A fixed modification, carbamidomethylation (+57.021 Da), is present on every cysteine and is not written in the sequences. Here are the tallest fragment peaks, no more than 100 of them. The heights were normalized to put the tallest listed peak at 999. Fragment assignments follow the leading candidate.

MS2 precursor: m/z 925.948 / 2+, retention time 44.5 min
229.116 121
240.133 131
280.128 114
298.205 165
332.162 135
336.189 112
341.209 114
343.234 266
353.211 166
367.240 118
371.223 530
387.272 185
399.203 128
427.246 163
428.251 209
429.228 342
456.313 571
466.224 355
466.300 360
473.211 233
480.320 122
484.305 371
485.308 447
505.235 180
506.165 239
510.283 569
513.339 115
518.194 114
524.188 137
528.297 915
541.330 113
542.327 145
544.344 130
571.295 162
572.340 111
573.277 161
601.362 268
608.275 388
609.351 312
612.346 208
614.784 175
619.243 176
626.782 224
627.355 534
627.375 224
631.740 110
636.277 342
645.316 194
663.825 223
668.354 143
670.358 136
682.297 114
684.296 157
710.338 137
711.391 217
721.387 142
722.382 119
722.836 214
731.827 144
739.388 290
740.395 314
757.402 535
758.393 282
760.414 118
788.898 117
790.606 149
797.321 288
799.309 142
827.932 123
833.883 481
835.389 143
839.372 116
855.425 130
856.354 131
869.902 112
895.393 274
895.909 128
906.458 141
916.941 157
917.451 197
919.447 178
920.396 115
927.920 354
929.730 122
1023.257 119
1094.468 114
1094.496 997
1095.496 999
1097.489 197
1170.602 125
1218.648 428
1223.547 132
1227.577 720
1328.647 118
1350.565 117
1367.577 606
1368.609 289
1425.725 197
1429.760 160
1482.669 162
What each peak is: b4-H2O at 353.211, b4 at 371.223, a5 at 456.313, y4 at 466.224, b5-H2O at 466.300, b5 at 484.305, b6 at 541.330, y6 at 682.297, y13 2+ at 684.296, y14-H2O 2+ at 731.827, b8-H2O at 739.388, b8 at 757.402, y7 at 797.321, y16 2+ at 833.883, p-H2O 2+ at 916.941, p-H2O 2+ M+1 at 917.451, y10 at 1094.496, y10 M+1 at 1095.496, y13-NH3 at 1350.565, y13 at 1367.577
First choice: LASVLGSEPSLDSEMTSK - secure, 99%
Cleavages seen: 8 of 17 | Neutral mass: 1849.881 Da | Order not shown by the fragments: L1-A2, S3-V4, S7-E8, P9-L11, S13-E14, M15-K18

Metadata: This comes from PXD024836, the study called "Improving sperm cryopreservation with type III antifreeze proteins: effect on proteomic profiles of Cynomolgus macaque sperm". Conditions of this sample: organism: Macaca fascicularis; material: sperm. Digested with trypsin. The mass spectrometer was timsTOF Pro.